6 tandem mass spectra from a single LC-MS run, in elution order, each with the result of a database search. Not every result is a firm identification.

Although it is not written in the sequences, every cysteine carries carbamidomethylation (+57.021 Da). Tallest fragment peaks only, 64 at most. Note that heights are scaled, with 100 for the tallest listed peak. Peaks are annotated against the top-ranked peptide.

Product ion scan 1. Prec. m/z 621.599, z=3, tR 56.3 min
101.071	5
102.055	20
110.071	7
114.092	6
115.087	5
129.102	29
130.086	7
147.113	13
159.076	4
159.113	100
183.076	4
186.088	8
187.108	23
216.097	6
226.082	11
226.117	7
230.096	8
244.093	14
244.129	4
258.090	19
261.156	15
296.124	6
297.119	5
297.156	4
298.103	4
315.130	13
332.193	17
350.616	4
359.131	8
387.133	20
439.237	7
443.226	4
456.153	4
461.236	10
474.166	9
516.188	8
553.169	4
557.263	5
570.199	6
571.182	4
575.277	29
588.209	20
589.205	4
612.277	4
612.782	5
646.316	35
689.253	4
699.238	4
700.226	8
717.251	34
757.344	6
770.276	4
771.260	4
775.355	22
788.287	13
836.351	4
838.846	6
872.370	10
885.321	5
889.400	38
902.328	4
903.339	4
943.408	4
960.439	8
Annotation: 147.113 y1, 261.156 y2, 332.193 y3, 461.236 y4, 575.277 y5, 646.316 y6, 775.355 y7, 889.400 y8, 960.439 y9, 838.846 y15^2, 187.108 b2, 129.102 y1-H2O, 130.086 y1-NH3, 244.129 y2-NH3, 443.226 y4-H2O, 557.263 y5-H2O, 757.344 y7-H2O, 872.370 y8-NH3, 943.408 y9-NH3, 159.113 a2, 186.088 internal-AN, 216.097 internal-NE-CO, 226.082 internal-NE-H2O, 230.096 internal-PC-CO, 244.093 internal-NE, 258.090 internal-PC, 297.119 internal-NEA-H2O, 315.130 internal-NEA, 387.133 internal-PCE, 474.166 internal-PCES, 588.209 internal-PCESN, 717.251 internal-PCESNE, 102.055 E immonium
Call: SVPCESNEANEANEANK
Estimated confidence: near certain
Not ruled out: none
Chemical formula: C72H115N23O33S
Source protein: Sperm protein associated with the nucleus on the X chromosome B1 (SPANXB1, Q9NS25)
Precursor neutral mass: 1861.775 Da

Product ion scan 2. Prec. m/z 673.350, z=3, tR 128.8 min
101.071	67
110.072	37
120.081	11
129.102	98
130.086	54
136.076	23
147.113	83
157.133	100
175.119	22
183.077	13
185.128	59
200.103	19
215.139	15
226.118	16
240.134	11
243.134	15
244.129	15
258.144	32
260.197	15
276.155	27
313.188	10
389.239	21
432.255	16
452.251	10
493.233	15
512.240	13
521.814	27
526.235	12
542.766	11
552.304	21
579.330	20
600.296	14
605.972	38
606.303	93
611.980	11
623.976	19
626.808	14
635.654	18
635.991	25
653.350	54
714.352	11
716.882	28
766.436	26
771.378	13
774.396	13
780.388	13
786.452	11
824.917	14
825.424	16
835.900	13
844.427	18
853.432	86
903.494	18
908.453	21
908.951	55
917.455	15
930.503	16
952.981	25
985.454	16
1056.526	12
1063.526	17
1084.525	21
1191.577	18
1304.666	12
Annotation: 147.113 y1, 276.155 y2, 389.239 y3, 552.304 y4, 653.350 y5, 766.436 y6, 903.494 y7, 452.251 y7^2, 1063.526 y8, 1191.577 y9, 1304.666 y10, 716.882 y11^2, 774.396 y12^2, 824.917 y13^2, 853.432 y14^2, 917.455 y15^2, 611.980 y15^3, 952.981 y16^2, 635.654 y16^3, 185.128 b2, 313.188 b3, 626.808 b11^2, 129.102 y1-H2O, 130.086 y1-NH3, 258.144 y2-H2O, 844.427 y14-H2O^2, 908.453 y15-H2O^2, 908.951 y15-NH3^2, 157.133 a2, 200.103 internal-AQ, 215.139 internal-IT, 243.134 internal-LE, 244.129 internal-DK, 101.071 Q immonium, 110.072 H immonium, 136.076 Y immonium, 635.991 y16^3 13C, 825.424 y13^2 13C
Call: LAQGTDKLQCHITYLEK
Estimated confidence: near certain
Not ruled out: none
Chemical formula: C88H144N24O28S
Source protein: Tektin-like protein 1 (TEKTL1, Q8IYK2)
Precursor neutral mass: 2017.028 Da

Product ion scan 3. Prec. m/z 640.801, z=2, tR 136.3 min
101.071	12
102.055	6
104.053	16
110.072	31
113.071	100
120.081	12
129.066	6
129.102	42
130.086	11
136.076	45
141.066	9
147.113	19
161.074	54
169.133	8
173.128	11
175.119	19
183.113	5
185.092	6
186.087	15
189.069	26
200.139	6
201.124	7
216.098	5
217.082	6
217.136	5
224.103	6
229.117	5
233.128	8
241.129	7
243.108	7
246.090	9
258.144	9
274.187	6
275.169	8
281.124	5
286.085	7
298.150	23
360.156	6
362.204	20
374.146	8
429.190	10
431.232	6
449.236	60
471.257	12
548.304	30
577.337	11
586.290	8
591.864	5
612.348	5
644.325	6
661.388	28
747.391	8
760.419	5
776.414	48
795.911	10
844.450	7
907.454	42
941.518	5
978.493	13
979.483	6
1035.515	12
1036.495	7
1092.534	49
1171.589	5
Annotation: 147.113 y1, 275.169 y2, 362.204 y3, 449.236 y4, 548.304 y5, 661.388 y6, 776.414 y7, 907.454 y8, 978.493 y9, 1035.515 y10, 1092.534 y11, 189.069 b2, 246.090 b3, 374.146 b5, 129.102 y1-H2O, 130.086 y1-NH3, 258.144 y2-NH3, 161.074 a2, 129.066 internal-GA, 186.087 internal-GGA, 201.124 internal-DL-CO, 216.098 internal-SQ, 229.117 internal-DL, 360.156 internal-MDL, 101.071 Q immonium, 104.053 M immonium
Call: GMGGAMDLVSSQK
Estimated confidence: near certain
Not ruled out: none
Chemical formula: C51H89N15O19S2
Source protein: Succinyl-CoA:3-ketoacid coenzyme A transferase 2, mitochondrial (OXCT2, Q9BYC2)
Precursor neutral mass: 1279.587 Da

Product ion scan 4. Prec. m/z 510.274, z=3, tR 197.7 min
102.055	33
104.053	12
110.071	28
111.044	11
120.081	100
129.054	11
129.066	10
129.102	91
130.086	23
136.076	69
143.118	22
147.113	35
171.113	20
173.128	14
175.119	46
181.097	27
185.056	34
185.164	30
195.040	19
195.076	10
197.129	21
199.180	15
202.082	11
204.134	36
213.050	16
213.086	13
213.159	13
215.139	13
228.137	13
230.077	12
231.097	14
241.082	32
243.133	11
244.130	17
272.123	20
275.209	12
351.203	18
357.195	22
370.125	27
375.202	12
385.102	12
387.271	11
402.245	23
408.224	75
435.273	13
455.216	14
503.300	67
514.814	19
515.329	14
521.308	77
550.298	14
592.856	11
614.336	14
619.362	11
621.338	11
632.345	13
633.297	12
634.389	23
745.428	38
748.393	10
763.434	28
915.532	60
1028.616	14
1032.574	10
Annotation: 147.113 y1, 275.209 y2, 503.300 y4, 632.345 y5, 745.428 y6, 915.532 y8, 1028.616 y9, 514.814 y9^2, 592.856 y11^2, 230.077 b2, 129.102 y1-H2O, 130.086 y1-NH3, 614.336 y5-H2O, 213.050 b2-NH3, 385.102 b4-NH3, 202.082 a2, 272.123 internal-N[Deamidated]GV, 357.195 internal-PMK, 102.055 E immonium, 104.053 M immonium
Call: DNN[Deamidated]GVIGLLEPMKK
Estimated confidence: near certain
Not ruled out: none
Chemical formula: C66H113N17O22S
Source protein: Regulator of chromosome condensation (RCC1, P18754)
Precursor neutral mass: 1527.800 Da

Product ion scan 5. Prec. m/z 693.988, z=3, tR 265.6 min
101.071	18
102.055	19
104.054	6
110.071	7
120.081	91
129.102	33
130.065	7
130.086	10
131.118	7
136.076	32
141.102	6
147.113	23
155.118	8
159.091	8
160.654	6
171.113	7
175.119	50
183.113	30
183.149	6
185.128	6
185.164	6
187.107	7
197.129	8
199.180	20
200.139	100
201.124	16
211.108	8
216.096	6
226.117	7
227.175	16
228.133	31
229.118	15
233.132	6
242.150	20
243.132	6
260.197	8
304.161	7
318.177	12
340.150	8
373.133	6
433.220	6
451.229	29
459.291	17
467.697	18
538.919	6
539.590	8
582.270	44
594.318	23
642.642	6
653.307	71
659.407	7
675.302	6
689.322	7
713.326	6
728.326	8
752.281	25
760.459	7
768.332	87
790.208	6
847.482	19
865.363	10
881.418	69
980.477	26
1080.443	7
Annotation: 175.119 y1, 304.161 y2, 451.229 y3, 226.117 y3^2, 582.270 y4, 653.307 y5, 768.332 y6, 881.418 y7, 980.477 y8, 433.220 y3-H2O, 183.113 internal-LS-H2O, 200.139 internal-QV-CO, 201.124 internal-LS, 216.096 internal-SQ, 228.133 internal-QV, 229.118 internal-LD, 242.150 internal-QL, 373.133 internal-DQE, 101.071 Q immonium, 102.055 E immonium, 104.054 M immonium, 120.081 F immonium
Call: [Carbamyl]-N[Deamidated]LDQEQLSQVLDAMFER
Estimated confidence: toss-up
Not ruled out: [Carbamyl]-NLDQEQ[Deamidated]LSQVLDAMFER, long shot; [Carbamyl]-NLDQ[Deamidated]EQLSQVLDAMFER, long shot; [Carbamyl]-NLDQEQLSQ[Deamidated]VLDAMFER, long shot
Localization is not certain.
Source protein: cAMP-dependent protein kinase type II-alpha regulatory subunit (PRKAR2A, P13861)
Precursor neutral mass: 2078.942 Da

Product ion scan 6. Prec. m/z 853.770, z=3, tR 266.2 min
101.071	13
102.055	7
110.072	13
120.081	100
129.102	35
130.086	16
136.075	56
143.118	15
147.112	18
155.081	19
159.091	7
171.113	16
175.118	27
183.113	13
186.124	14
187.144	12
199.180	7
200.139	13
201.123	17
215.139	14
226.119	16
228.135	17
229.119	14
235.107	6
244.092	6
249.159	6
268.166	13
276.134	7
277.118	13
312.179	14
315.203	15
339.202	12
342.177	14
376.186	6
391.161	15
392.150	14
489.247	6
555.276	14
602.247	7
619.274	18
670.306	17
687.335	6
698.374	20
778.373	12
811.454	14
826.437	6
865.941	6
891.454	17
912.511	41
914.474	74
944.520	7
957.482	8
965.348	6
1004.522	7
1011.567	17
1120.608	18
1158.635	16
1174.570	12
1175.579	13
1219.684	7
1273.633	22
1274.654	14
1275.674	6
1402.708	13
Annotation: 175.118 y1, 312.179 y2, 698.374 y5, 811.454 y6, 912.511 y7, 1011.567 y8, 1158.635 y9, 1402.708 y11, 865.941 y15^2, 914.474 y16^2, 229.119 b2, 376.186 b3, 619.274 b5, 602.247 b5-NH3, 201.123 a2, 268.166 internal-LPG, 391.161 internal-FEN, 555.276 internal-PGLSAE, 102.055 E immonium, 110.072 H immonium, 120.081 F immonium
Call: LDFENLPGLSAEDFVTLCIIHR
Estimated confidence: near certain
Not ruled out: none
Chemical formula: C115H179N29O35S
Source protein: Cilia- and flagella-associated protein 69 (CFAP69, A5D8W1)
Precursor neutral mass: 2558.288 Da

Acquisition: The sample analysed here came from Homo sapiens. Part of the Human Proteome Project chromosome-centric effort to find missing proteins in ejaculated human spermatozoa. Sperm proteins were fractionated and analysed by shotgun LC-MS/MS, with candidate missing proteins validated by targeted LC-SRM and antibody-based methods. The protease used was trypsin. Fragmentation: HCD.